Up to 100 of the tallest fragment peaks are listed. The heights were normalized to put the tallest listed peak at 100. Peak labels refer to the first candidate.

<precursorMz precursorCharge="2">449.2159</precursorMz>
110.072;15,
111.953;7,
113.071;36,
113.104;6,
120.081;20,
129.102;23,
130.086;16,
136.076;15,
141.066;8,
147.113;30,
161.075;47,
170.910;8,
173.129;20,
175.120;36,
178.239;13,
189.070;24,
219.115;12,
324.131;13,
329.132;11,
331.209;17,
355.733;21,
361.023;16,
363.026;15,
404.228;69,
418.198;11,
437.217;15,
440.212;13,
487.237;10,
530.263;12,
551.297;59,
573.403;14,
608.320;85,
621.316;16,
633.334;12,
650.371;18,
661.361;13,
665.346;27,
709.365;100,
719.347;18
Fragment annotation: 120.081 is imm F, 161.075 is a2, 175.120 is y1, 189.070 is b2, 329.132 is b4-H2O, 404.228 is y4, 440.212 is precursor-H2O 2+, 551.297 is y5, 608.320 is y6, 709.365 is y7
Candidate sequences: {"GMTGFGTAR": "99%"}
Calculated mass: 896.4174 Da
Intensity explained: 50%
Bond coverage: 5 of 8
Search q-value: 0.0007
Source protein: Protein unc-87 (unc-87, P37806)
Position in protein: 398-406
Order not fixed by the main ion series: G1-M2, G6-A8

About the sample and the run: Sample from Caenorhabditis elegans. Conditions of this sample: material: whole body; genotype: wild type; treatment: Escherichia coli OP50 (control); time: 12 h post L4 (young adult); medium: peptone-free medium plates. The enzyme used for digestion was trypsin. Data were collected with HCD fragmentation on Orbitrap Fusion Lumos.